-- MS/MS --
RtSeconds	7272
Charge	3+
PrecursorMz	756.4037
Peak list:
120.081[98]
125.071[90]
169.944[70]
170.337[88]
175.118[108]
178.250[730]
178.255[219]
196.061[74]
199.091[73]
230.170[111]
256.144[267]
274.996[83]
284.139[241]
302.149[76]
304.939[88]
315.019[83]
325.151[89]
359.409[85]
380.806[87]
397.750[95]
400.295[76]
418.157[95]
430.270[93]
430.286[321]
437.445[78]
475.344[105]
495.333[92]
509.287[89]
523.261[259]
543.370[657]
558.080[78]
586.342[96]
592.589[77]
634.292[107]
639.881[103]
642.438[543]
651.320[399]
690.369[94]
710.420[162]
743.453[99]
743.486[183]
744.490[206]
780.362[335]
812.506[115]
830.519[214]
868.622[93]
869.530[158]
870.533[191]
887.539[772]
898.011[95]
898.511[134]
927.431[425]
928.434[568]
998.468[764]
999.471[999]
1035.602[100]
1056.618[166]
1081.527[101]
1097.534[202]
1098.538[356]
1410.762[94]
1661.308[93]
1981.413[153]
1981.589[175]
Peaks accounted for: 175.118 = y1, 523.261 = y4, 651.320 = y5, 780.362 = y6, 927.431 = y7, 998.468 = y8, 1097.534 = y9, 430.286 = b2, 543.370 = b3, 642.438 = b4, 743.486 = b5, 830.519 = b6, 887.539 = b7, 634.292 = y5-NH3, 812.506 = b6-H2O, 869.530 = b7-H2O, 256.144 = int PW-CO, 284.139 = int PW, 120.081 = Imm-F, 230.170 = cleaved tag
Best hit: [TMT6plex]-SIIVTSGPWVAFEQSNFR (almost certain, 99%)
Theoretical neutral mass: 2266.1949 Da
Share of listed intensity explained: 48%
Bond coverage: 13 of 17
Precursor neutral mass: 2266.189 Da
Residues whose order the peaks leave open: S1-I2, P8-W9, S15-F17

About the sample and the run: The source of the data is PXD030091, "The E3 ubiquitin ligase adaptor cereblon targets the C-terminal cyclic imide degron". Species listed for the study: Homo sapiens and Bos taurus. The study maps C-terminal cyclic imide post-translational modifications in proteins and tests whether the E3 ligase adaptor cereblon recognises them as degrons. Proteomes of tissues (red blood cells, bovine lens) and human cell lines were profiled by TMT-labelled quantitative proteomics to see how cereblon regulates these modifications globally. The digestion used trypsin. The instrument was Orbitrap Fusion Lumos, and the fragmentation method was HCD.